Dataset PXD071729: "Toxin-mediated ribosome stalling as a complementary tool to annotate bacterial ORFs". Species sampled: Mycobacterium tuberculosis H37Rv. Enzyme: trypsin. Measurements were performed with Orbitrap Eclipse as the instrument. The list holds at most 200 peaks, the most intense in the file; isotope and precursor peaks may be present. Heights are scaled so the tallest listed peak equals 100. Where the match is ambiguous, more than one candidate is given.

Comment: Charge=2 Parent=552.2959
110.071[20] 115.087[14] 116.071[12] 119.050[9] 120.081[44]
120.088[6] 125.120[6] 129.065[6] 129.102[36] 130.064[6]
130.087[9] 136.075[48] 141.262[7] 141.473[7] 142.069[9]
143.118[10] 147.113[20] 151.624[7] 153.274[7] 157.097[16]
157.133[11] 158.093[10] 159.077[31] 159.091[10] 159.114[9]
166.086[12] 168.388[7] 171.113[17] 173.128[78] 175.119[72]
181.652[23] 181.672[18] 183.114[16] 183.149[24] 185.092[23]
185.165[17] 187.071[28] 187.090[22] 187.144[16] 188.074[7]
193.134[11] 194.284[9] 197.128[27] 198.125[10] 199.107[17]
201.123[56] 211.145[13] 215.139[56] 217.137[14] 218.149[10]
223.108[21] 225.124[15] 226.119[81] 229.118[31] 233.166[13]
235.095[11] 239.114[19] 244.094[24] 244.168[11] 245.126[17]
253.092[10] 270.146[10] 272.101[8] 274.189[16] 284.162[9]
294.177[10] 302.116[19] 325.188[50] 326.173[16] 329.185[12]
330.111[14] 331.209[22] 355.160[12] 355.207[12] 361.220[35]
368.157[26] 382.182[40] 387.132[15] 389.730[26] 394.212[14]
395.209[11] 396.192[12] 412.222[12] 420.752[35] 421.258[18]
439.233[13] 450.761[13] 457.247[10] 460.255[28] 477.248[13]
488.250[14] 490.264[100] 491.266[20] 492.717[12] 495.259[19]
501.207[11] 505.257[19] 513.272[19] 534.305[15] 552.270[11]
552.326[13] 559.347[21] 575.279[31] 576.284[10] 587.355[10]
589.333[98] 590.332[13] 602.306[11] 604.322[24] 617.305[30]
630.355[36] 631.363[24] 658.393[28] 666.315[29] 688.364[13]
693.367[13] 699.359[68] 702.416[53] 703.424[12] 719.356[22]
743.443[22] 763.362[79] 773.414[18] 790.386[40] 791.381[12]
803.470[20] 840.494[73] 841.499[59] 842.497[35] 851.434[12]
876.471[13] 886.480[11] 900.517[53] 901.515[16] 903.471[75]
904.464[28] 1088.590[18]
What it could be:
1. TVLADVSGWR - 99%
Modifications: none; Molecular formula: C49H78N14O15; Theoretical neutral mass: 1102.5771 Da; From protein: Probable hercynylcysteine sulfoxide lyase (egtE, O69668); Position in protein: 296-305; Observed mass: 1102.577 Da; Order not shown by the fragments: T1-V2, S7-W9
Identified fragments: {"173.128": "a2", "903.471": "y8", "175.119": "y1", "201.123": "b2", "790.386": "y7", "604.322": "y5", "719.356": "y6", "505.257": "y4", "183.114": "b2-H2O", "159.091": "imm. W", "158.093": "y1-NH3"}